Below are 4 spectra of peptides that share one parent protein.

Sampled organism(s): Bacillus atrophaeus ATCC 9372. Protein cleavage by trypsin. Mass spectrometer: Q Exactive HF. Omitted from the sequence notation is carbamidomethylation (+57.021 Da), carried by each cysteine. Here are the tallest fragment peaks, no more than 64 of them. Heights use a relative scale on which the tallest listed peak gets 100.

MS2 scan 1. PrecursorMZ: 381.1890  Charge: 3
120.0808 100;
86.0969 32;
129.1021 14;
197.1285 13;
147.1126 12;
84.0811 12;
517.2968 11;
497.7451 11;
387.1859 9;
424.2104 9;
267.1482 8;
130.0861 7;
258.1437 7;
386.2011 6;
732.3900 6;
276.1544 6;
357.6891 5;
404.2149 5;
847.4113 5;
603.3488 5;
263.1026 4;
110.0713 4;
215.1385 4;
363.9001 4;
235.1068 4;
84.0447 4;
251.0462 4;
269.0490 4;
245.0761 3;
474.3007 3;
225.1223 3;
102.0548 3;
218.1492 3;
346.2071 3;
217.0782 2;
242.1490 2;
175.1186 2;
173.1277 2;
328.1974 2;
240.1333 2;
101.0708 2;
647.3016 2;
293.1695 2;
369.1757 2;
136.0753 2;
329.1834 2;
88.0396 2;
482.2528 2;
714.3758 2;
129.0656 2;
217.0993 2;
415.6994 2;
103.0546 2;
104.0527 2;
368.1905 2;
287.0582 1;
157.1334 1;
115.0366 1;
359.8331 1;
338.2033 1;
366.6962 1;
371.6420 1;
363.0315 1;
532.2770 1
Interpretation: FFDEEKQAK [near certain, 99%]
Assignments: 84.0447 Imm-E-H2O; 84.0811 Imm-K-NH3; 88.0396 Imm-D; 101.0708 Imm-Q; 102.0548 Imm-E; 120.0808 Imm-F; 129.1021 y1-H2O; 130.0861 y1-NH3; 147.1126 y1; 218.1492 y2; 235.1068 int. FD-CO; 240.1333 int. EK-H2O; 245.0761 int. DE; 258.1437 int. EK; 263.1026 int. FD; 267.1482 a2; 293.1695 y5-H2O²⁺; 328.1974 y3-H2O; 329.1834 y3-NH3; 346.2071 y3; 357.6891 y6-H2O²⁺; 366.6962 y6²⁺; 368.1905 int. EKQ-H2O; 369.1757 int. EEK-H2O; 386.2011 int. EKQ; 387.1859 int. EEK; 415.6994 y7-NH3²⁺; 424.2104 y7²⁺; 474.3007 y4; 497.7451 y8²⁺; 603.3488 y5; 714.3758 y6-H2O; 732.3900 y6; 847.4113 y7

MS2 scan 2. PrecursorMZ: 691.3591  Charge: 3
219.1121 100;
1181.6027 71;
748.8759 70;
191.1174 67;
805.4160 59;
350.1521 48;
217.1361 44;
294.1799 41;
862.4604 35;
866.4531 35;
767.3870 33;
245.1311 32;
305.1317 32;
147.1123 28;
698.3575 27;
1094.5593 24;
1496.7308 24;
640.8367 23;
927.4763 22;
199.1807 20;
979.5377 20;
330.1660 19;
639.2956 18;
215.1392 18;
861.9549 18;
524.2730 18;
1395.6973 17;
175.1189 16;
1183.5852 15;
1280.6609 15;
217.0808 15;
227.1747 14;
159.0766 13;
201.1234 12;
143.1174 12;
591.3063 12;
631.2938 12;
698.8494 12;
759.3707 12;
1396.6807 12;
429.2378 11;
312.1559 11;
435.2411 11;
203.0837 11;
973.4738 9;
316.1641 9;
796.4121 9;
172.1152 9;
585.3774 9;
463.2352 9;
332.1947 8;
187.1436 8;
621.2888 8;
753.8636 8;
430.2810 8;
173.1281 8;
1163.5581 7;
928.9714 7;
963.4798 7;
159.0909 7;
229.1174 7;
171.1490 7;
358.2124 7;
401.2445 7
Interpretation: FAMLLTDVSDIVKDTEFK [near certain, 99%]
Assignments: 147.1123 y1; 187.1436 int. LT-CO; 191.1174 a2; 199.1807 int. LL-CO; 201.1234 int. DI-CO; 203.0837 int. AM; 215.1392 int. LT; 217.0808 int. TD; 217.1361 int. ML-CO; 219.1121 b2; 227.1747 int. LL; 229.1174 int. DI; 245.1311 int. ML; 294.1799 y2; 312.1559 int. LTD-H2O; 330.1660 int. LTD; 350.1521 b3; 358.2124 int. MLL; 435.2411 a4; 463.2352 b4; 524.2730 y4; 591.3063 y10²⁺; 621.2888 y5-H2O; 639.2956 y5; 640.8367 y11²⁺; 698.3575 y12²⁺; 748.8759 y13²⁺; 767.3870 y6; 796.4121 y14-H2O²⁺; 805.4160 y14²⁺; 861.9549 y15²⁺; 862.4604 y15²⁺ iso1; 866.4531 y7; 927.4763 y16²⁺; 963.4798 b17²⁺; 979.5377 y8; 1094.5593 y9; 1181.6027 y10; 1280.6609 y11; 1395.6973 y12; 1496.7308 y13

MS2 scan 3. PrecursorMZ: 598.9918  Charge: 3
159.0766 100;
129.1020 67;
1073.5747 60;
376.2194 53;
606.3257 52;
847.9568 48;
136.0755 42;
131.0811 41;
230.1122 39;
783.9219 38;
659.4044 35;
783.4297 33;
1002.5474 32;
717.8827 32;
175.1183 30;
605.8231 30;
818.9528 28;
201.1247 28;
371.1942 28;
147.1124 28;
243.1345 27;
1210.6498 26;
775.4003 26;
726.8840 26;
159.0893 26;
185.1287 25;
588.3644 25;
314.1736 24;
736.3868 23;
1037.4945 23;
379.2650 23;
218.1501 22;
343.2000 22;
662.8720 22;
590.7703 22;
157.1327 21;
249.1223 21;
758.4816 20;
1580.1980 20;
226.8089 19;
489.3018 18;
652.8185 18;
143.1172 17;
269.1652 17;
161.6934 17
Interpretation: TGAIEIHADEVAVLSAAK [near certain, 99%]
Assignments: 129.1020 y1-H2O; 131.0811 a2; 147.1124 y1; 157.1327 int. AI-CO; 159.0766 b2; 185.1287 int. AI; 201.1247 y2-NH3; 218.1501 y2; 230.1122 b3; 243.1345 int. IE; 314.1736 int. AIE; 343.2000 b4; 371.1942 int. GAIE; 376.2194 y4; 489.3018 y5; 588.3644 y6; 605.8231 y12²⁺; 659.4044 y7; 717.8827 y14-H2O²⁺; 726.8840 y14²⁺; 758.4816 y8; 775.4003 b8-H2O; 783.4297 y15²⁺; 818.9528 y16²⁺; 1002.5474 y10; 1037.4945 b10; 1073.5747 y11; 1210.6498 y12

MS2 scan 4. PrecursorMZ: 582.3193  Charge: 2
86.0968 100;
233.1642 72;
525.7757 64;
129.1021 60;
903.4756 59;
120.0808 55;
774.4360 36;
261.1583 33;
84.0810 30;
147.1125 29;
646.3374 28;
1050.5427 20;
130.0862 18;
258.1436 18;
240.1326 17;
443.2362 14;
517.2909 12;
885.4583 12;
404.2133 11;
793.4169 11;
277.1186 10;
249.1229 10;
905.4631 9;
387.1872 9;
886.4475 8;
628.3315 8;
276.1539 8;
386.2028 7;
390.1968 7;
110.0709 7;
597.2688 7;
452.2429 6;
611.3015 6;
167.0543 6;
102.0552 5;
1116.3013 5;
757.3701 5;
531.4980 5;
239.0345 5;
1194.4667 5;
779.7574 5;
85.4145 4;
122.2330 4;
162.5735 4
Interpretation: IFEKEIQEK [near certain, 99%]
Assignments: 84.0810 Imm-K-NH3; 86.0968 Imm-L/I; 102.0552 Imm-E; 120.0808 Imm-F; 129.1021 y1-H2O; 130.0862 y1-NH3; 147.1125 y1; 233.1642 a2; 249.1229 int. FE-CO; 258.1436 y2-H2O; 261.1583 b2; 276.1539 y2; 277.1186 int. FE; 386.2028 y3-H2O; 387.1872 y3-NH3; 390.1968 b3; 404.2133 y3; 443.2362 y7-H2O²⁺; 452.2429 y7²⁺; 517.2909 y4; 525.7757 y8²⁺; 628.3315 y5-H2O; 646.3374 y5; 774.4360 y6; 885.4583 y7-H2O; 886.4475 y7-NH3; 903.4756 y7; 1050.5427 y8

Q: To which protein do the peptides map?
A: Aspartate--tRNA(Asp/Asn) ligase (aspS, A0ABM5LZS3).

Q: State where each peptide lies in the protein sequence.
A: TGAIEIHADEVAVLSAAK (92-109), FAMLLTDVSDIVKDTEFK (295-312), FFDEEKQAK (373-381), IFEKEIQEK (493-501).

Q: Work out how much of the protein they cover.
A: Residues covered: 54; residues in the protein: 592; coverage: 9%.